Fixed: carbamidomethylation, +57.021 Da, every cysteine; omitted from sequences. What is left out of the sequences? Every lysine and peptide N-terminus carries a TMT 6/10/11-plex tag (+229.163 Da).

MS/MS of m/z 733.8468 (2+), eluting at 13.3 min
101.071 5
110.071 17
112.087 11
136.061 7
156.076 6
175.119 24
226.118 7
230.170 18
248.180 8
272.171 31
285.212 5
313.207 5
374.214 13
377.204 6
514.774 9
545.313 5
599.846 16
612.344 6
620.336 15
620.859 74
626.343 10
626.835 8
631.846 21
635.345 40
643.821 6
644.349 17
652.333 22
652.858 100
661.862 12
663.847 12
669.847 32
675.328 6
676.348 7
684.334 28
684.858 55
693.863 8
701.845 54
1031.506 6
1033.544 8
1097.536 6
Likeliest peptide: M[+15.9949]PGRPPM[+15.9949]S[+79.9663]PR, probable, 90%
Formula: C55[13C]4H101N17[15N]O19PS2 | Monoisotopic mass: 1465.6774 Da | Mass error: +1.1 ppm | Bond coverage: 4 of 9 | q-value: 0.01 | Organism: Danio rerio
Assigned peaks: 112.087 [immonium R-NH3] | 175.119 [y1] | 230.170 [whole tag] | 272.171 [y2] | 377.204 [b1] | 514.774 [b7²⁺] | 684.858 [precursor-H3PO4²⁺] | 701.845 [precursor-CH4SO²⁺] | 1097.536 [b8-H3PO4]

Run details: The sample originates from Danio rerio. Conditions of this sample: material: liver; extract: IMAC phosphopeptide enrichment; tmt mix: wild type and elovl6 knockout livers. Peptides were generated by digestion with trypsin. Which instrument and fragmentation? Q Exactive Plus and HCD.